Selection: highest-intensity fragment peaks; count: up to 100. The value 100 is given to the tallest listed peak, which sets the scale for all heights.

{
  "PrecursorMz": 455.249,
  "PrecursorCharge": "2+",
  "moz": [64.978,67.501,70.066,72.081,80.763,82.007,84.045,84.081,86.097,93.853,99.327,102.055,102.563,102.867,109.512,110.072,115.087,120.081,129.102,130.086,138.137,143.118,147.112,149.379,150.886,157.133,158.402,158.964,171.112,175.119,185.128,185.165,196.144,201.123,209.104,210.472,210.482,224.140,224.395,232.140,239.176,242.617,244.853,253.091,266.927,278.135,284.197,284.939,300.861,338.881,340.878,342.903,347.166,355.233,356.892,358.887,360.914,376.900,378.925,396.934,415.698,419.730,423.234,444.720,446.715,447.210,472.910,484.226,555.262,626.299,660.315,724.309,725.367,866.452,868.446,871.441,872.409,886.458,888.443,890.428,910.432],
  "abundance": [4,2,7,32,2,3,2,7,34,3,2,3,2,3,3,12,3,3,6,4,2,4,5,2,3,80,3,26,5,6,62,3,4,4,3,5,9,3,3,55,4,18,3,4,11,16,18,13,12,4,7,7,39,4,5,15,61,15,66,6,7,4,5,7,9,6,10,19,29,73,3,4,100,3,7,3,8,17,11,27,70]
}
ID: AIVAAHN[Deamidated]GR (99%)
Monoisotopic mass: 908.4828 Da | Source protein: histidine kinase (NVIE_005590, A0A060HDF3) | Position in protein: 526-534 | Protein's organism: Nitrososphaera viennensis | Observed mass: 908.483 Da | Stretches of unproven order: none
Peak labels: 72.081 is imm(V) | 86.097 is imm(L/I) | 110.072 is imm(H) | 143.118 is internal-VA-CO | 157.133 is a(2) | 171.112 is internal-VA | 175.119 is y(1) | 185.128 is b(2) | 209.104 is internal-AH | 232.140 is y(2) | 242.617 is y(4) 2+ | 253.091 is internal-HN[Deamidated] | 278.135 is y(5) 2+ | 284.197 is b(3) | 347.166 is y(3) | 355.233 is b(4) | 419.730 is y(8) 2+ | 484.226 is y(4) | 555.262 is y(5) | 626.299 is y(6) | 725.367 is y(7)

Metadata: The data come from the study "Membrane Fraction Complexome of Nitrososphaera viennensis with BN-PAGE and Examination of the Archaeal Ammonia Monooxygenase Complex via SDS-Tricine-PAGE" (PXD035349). The sample was taken from Nitrososphaera viennensis EN76. Experimental condition: strain: EN76; material: membrane fraction; medium: freshwater medium with ammonium chloride and pyruvate; setting: continuous bioreactor culture; extract: n-dodecyl-beta-D-maltoside solubilised membrane proteins, gel bands. Proteolysis was carried out with trypsin. The instrument in this experiment was Q Exactive HF. The peak lists were processed by MaxQuant, which moves fragments of known charge to their 1+ m/z.